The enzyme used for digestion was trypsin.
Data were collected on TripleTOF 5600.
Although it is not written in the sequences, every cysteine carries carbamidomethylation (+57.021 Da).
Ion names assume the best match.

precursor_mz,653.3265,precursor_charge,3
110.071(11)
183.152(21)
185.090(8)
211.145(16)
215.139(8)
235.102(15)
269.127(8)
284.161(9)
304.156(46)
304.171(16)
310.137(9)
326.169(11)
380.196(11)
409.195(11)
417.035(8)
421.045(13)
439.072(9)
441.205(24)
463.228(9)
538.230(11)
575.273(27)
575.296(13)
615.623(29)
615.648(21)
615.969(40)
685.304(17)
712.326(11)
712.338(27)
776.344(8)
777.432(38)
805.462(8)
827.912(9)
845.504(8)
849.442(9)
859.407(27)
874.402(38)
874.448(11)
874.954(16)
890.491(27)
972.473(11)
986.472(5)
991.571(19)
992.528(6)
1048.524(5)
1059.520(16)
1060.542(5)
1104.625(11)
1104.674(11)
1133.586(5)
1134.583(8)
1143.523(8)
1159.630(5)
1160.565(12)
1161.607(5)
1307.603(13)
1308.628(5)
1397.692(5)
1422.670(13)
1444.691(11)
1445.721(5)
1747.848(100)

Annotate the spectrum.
[(304.156, "y2"), (575.273, "y5"), (712.338, "y6"), (859.407, "y7"), (972.473, "y8"), (1059.520, "y9"), (1160.565, "y10"), (1422.670, "y12"), (1747.848, "y15"), (874.402, "y15++"), (211.145, "b2"), (986.472, "b9"), (827.912, "b15++"), (1143.523, "y10-NH3"), (183.152, "a2"), (310.137, "PPD internal"), (326.169, "PDL internal"), (110.071, "H immonium")]

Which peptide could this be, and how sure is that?
LPPDLDFTSLFHGVDER, 99%

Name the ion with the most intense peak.
The annotation at m/z 1747.848 is y15, which stands for the last 15 residues (PDLDFTSLFHGVDER), charge 1+.

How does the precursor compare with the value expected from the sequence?
Error in ppm: -0.2 (calculated m/z 653.3267).

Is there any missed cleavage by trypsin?
No.

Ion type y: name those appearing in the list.
y2, y5, y6, y7, y8, y9, y10, y12 and y15.